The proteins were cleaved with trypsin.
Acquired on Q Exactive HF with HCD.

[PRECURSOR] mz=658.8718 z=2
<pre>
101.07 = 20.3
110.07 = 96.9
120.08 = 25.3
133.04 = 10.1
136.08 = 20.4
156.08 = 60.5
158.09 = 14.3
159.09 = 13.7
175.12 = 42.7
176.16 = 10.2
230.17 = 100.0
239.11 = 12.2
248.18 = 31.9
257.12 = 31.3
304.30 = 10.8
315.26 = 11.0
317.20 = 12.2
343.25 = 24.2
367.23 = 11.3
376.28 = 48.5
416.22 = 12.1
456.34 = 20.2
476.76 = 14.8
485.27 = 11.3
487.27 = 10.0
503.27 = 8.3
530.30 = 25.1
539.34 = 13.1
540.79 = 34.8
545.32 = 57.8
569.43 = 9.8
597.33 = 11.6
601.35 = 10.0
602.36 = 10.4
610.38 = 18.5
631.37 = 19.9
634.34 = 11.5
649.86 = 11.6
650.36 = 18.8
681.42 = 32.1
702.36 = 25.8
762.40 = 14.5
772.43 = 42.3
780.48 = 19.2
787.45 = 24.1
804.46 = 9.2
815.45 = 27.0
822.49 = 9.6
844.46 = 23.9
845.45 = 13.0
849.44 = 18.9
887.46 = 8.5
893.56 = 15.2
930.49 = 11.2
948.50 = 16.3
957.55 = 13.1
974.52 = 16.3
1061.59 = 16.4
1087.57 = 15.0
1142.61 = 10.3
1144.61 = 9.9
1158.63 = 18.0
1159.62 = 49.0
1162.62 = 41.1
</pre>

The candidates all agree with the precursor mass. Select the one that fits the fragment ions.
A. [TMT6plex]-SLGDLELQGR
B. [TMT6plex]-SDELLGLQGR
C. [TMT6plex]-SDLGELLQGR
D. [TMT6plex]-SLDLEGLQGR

The answer is D. In terms of matched b and y ions, the counts are 6 for A, 7 for B, 7 for C and 9 for D.

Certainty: confident, 99%
Peak annotations: [(101.07, "imm Q"), (158.09, "y1-NH3"), (175.12, "y1"), (230.17, "cleaved tag"), (317.20, "b1"), (530.30, "y5"), (545.32, "b3"), (649.86, "p-H2O++"), (650.36, "p-NH3++"), (772.43, "y7"), (787.45, "b5"), (844.46, "b6"), (887.46, "y8"), (957.55, "b7")]
Probably mixed in: [TMT6plex]-TNEQIHQLVAAYK[TMT6plex]/3 at m/z 658.38, with y1 376.28, y2 539.34, y3 610.38, y4 681.42, b4 702.36, y5 780.48, b5 815.45